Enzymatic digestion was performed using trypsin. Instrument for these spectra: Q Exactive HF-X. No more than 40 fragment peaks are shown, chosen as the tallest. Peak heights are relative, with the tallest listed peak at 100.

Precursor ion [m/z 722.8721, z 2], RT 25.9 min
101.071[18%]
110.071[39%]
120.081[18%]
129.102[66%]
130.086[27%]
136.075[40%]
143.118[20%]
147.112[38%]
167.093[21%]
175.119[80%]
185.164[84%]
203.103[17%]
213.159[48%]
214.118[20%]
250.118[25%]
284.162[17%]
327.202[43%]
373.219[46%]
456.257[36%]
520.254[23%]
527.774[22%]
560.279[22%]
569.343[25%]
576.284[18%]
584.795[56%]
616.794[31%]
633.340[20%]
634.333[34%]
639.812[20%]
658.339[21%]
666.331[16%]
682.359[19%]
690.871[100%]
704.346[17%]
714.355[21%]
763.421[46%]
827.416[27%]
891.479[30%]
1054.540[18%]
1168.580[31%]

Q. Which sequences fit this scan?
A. LVNYQH(cam)LM(ox)PTR
Conf.: good, 90%

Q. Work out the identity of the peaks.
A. 690.871 = prec-CH4SO++ | 185.164 = a2 | 175.119 = y1 | 584.795 = y9-CH4SO++ | 213.159 = b2 | 373.219 = y3 | 763.421 = y6-CH4SO | 327.202 = b3 | 136.075 = immonium Y | 110.071 = immonium H | 456.257 = y4-CH4SO | 634.333 = y10-CH4SO++ | 1168.580 = y9-CH4SO | 616.794 = y9++ | 891.479 = y7-CH4SO | 827.416 = y6 | 569.343 = y5-CH4SO | 520.254 = y4 | 714.355 = prec-NH3++ | 214.118 = internal VN | 633.340 = y5 | 576.284 = b9-H2O++ | 1054.540 = y8-CH4SO | 101.071 = immonium Q | 666.331 = y10++

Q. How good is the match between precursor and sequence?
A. The mass error is +0.3 ppm, as the calculated m/z is 722.8719.